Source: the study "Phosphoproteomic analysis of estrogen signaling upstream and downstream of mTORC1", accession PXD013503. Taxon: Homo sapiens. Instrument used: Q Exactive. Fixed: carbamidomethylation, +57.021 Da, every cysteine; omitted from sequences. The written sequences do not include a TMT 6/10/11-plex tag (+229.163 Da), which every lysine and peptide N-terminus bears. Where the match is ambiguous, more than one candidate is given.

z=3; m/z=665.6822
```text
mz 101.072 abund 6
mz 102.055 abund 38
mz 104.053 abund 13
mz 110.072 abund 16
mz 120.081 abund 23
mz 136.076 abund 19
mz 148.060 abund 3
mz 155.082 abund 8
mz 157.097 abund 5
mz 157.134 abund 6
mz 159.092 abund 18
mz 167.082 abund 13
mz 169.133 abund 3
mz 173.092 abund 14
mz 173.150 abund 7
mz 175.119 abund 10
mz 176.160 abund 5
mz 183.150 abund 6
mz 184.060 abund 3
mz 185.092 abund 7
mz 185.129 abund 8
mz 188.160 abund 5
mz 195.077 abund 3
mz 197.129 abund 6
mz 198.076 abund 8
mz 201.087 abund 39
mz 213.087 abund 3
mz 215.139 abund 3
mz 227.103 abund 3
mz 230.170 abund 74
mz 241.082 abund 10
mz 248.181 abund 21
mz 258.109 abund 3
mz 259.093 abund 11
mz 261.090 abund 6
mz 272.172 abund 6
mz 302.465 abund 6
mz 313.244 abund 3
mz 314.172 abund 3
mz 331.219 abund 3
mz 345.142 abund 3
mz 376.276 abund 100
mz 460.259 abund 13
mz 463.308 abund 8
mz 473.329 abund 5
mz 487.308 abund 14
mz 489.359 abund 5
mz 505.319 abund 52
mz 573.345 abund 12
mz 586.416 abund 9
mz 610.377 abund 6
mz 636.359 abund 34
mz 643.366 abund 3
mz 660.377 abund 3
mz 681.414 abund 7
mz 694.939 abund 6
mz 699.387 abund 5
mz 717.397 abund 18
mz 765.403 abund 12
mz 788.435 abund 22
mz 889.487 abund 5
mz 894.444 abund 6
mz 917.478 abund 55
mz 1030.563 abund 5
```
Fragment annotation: [(376.276, "y1 +K"), (505.319, "y2 +E"), (636.359, "y3 +M"), (765.403, "y4 +E"), (894.444, "y5 +E"), (331.219, "b1 +T"), (460.259, "b2 +E"), (573.345, "b3 +I"), (660.377, "b4 +S"), (717.397, "b5 +G"), (788.435, "b6 +A"), (917.478, "b7 +E"), (1030.563, "b8 +I"), (487.308, "y2-H2O"), (699.387, "b5-H2O"), (889.487, "a7"), (157.134, "int IA-CO"), (173.092, "int AE-CO"), (185.129, "int IA"), (201.087, "int AE"), (241.082, "int EE-H2O"), (258.109, "int GAE"), (259.093, "int EE"), (261.090, "int EM"), (314.172, "int AEI"), (345.142, "int SGAE"), (102.055, "E immonium"), (104.053, "M immonium"), (230.170, "intact tag")]
Call: TEISGAEIAEEMEK
Certainty: secure
PTMs: only the fixed ones
Formula: C79[13C]8H145N17[15N]2O31S
Theoretical neutral mass: 1994.0284 Da
Error: -1.8 ppm
Bonds covered: 13 of 13
Species: Homo sapiens
Stretches of unproven order: none